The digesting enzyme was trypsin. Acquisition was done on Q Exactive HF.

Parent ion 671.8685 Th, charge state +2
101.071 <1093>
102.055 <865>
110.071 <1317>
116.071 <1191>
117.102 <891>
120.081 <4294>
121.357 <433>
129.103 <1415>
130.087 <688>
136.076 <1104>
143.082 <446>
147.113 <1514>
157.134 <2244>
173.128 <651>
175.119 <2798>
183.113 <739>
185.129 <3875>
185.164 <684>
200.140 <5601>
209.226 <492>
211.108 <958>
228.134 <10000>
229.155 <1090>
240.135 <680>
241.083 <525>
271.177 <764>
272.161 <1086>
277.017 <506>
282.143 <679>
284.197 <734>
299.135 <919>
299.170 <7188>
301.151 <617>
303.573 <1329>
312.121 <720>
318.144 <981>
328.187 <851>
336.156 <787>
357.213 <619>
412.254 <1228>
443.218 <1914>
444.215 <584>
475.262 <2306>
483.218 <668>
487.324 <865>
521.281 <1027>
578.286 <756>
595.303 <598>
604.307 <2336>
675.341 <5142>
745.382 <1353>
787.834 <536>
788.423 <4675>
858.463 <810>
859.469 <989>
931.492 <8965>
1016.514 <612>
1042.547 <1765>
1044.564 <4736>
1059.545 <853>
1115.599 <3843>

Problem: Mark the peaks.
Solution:
- 175.119: y1 +R
- 475.262: y4 +SNV
- 604.307: y5 +E
- 675.341: y6 +A
- 788.423: y7 +L
- 931.492: y8 +E(me)
- 1044.564: y9 +L
- 1115.599: y10 +A
- 228.134: b2 +NL
- 299.170: b3 +A
- 412.254: b4 +L
- 211.108: b2-NH3
- 282.143: b3-NH3
- 200.140: a2
- 271.177: a3
- 157.134: int. LA-CO
- 185.129: int. LA
- 301.151: int. SNV
- 328.187: int. ALE(me)
- 102.055: imm E

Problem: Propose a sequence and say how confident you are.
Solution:
- NLALE(me)LAESNVR	0.90